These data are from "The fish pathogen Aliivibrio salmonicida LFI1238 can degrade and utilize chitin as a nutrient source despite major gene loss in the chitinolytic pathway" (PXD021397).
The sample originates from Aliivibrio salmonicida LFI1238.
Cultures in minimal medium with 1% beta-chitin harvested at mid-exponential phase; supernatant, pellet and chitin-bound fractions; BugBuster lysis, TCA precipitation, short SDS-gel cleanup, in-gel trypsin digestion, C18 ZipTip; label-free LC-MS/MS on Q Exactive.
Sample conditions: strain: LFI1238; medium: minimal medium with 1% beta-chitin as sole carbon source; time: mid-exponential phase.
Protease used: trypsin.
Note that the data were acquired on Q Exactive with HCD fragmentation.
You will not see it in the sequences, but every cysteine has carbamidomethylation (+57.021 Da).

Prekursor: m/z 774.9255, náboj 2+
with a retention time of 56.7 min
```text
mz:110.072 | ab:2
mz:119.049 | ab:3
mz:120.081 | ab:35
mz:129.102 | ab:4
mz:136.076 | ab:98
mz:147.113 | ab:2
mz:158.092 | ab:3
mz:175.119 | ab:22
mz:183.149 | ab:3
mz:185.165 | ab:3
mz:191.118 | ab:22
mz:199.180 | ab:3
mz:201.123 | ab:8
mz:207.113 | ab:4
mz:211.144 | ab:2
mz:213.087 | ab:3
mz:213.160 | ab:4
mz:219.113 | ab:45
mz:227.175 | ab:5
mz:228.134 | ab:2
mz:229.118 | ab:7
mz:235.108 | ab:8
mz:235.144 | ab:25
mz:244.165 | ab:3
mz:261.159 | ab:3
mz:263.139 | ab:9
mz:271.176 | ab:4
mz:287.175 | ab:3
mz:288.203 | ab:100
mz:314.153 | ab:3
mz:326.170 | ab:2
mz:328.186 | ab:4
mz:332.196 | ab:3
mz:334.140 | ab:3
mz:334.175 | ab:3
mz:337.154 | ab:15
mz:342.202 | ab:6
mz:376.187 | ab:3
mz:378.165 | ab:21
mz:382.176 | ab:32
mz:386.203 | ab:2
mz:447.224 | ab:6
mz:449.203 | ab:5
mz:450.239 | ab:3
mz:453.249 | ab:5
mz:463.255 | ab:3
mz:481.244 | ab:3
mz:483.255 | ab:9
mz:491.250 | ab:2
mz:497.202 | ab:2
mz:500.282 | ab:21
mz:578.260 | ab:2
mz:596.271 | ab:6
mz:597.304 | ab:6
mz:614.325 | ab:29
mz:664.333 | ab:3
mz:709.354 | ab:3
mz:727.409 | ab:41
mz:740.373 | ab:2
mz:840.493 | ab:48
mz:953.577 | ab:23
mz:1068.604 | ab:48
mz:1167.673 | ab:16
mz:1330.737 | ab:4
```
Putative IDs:
1. FAYVDILLNPDIR: 0.99
PTMs: none
Chemical formula: C73H113N17O20
Calculated mass: 1547.8348 Da
Precursor mass error: +1.1 ppm
Share of listed intensity explained: 90%
Backbone bonds with an ion: 10 of 12
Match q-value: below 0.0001
From protein: Glutaredoxin (VSAL_I1859, B6ENQ0)
Protein's organism: Aliivibrio salmonicida
Measured neutral mass: 1547.836 Da
Residues the ladder does not order: F1-A2, P10-D11
Fragment annotation:
120.081 → immonium F
136.076 → immonium Y
158.092 → y1-NH3
175.119 → y1
191.118 → a2
199.180 → internal IL-CO
201.123 → internal DI-CO
207.113 → internal AY-CO
213.087 → internal PD
219.113 → b2
227.175 → internal IL
228.134 → internal LN
229.118 → internal DI
235.108 → internal AY
235.144 → internal YV-CO
263.139 → internal YV
271.176 → y2-NH3
288.203 → y2
326.170 → internal PDI
328.186 → internal VDI
334.175 → internal AYV
342.202 → internal DIL
378.165 → internal YVD
382.176 → b3
386.203 → y3-NH3
449.203 → internal AYVD
453.249 → a4
481.244 → b4
483.255 → y4-NH3
491.250 → internal YVDI
500.282 → y4
578.260 → b5-H2O
596.271 → b5
597.304 → y5-NH3
614.325 → y5
709.354 → b6
727.409 → y6
840.493 → y7
953.577 → y8
1068.604 → y9
1167.673 → y10
1330.737 → y11